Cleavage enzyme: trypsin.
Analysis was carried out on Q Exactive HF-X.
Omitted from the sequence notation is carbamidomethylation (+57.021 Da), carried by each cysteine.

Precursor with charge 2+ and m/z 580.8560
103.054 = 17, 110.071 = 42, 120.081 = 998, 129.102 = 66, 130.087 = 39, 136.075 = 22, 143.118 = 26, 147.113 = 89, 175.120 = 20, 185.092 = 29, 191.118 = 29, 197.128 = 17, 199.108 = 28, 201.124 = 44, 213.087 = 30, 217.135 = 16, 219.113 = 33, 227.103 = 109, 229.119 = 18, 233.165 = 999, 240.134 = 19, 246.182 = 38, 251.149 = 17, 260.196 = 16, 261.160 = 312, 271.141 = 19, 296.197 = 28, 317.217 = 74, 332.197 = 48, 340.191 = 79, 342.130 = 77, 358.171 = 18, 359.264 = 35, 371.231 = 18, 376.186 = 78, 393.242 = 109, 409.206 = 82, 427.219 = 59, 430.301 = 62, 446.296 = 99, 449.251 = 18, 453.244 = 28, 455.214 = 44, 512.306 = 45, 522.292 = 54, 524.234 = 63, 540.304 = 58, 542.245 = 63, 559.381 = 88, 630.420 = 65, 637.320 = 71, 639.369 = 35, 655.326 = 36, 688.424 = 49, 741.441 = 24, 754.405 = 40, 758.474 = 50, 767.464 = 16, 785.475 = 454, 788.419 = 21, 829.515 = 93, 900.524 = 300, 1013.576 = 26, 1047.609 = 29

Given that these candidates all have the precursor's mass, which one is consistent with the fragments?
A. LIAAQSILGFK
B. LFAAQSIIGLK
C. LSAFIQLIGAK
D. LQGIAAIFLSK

Pick B, LFAAQSIIGLK. Matched b and y ions stand at 2 for A, 10 for B, 3 for C and 2 for D.

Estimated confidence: 0.99
Annotated peaks: y1 +K at 147.113 | y2 +L at 260.196 | y3 +G at 317.217 | y4 +I at 430.301 | y6 +SI at 630.420 | y7 +Q at 758.474 | y8 +A at 829.515 | y10 +FA at 1047.609 | b2 +LF at 261.160 | b3 +A at 332.197 | y1-H2O at 129.102 | y1-NH3 at 130.087 | y7-NH3 at 741.441 | y7-NH3++ at 371.231 | a2 at 233.165 | internal FA-CO at 191.118 | internal SI at 201.124 | internal FA at 219.113 | internal AAQ at 271.141 | internal AAQS at 358.171 | Imm-F at 120.081